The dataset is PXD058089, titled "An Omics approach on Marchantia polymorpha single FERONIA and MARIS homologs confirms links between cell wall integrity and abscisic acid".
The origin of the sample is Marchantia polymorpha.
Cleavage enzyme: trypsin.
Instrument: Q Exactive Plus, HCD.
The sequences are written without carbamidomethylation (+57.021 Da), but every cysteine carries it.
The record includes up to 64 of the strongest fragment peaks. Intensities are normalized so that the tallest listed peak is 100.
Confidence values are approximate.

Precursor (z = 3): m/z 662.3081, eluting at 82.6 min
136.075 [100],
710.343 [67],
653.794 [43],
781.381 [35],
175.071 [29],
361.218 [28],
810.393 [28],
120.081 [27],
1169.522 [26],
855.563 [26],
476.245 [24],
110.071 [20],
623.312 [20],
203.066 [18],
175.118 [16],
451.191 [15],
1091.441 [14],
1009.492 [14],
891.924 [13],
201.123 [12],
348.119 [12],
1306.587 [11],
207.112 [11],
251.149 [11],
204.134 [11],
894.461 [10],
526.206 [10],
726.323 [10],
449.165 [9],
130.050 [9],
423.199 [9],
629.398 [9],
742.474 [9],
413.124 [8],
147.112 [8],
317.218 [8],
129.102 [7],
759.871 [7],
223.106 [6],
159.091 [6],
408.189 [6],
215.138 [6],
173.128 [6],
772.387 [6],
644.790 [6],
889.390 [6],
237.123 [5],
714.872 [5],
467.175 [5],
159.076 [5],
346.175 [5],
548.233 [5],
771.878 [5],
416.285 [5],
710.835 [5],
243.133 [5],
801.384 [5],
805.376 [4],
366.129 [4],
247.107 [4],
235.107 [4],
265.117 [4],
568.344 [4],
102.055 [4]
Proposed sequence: DSYTVIHCDLASFDSVR (almost certain, 99%)
Modified residues: only the fixed ones
Calculated mass: 1983.8996 Da
Mass error: +1.4 ppm
Explained intensity: 78%
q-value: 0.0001
Species: Marchantia polymorpha
Stretches of unproven order: D1-S2, V5-I6, S15-V16
Explained peaks: 110.071 is imm. H | 120.081 is imm. F | 136.075 is imm. Y | 159.076 is internal AS | 173.128 is internal TV-CO | 175.071 is a2 | 175.118 is y1 | 201.123 is internal TV | 203.066 is b2 | 207.112 is internal SF-CO | 235.107 is internal SF | 237.123 is internal YT-CO | 247.107 is internal YT-H2O | 251.149 is internal IH | 265.117 is internal YT | 348.119 is b3-H2O | 361.218 is y3 | 366.129 is b3 | 413.124 is internal HCD | 449.165 is b4-H2O | 467.175 is b4 | 476.245 is y4 | 526.206 is internal IHCD | 548.233 is b5-H2O | 623.312 is y5 | 644.790 is y11-H2O++ | 653.794 is y11++ | 710.343 is y6 | 759.871 is y13++ | 781.381 is y7 | 801.384 is y14-H2O++ | 810.393 is y14++ | 891.924 is y15++ | 894.461 is y8 | 1009.492 is y9 | 1091.441 is b9 | 1169.522 is y10 | 1306.587 is y11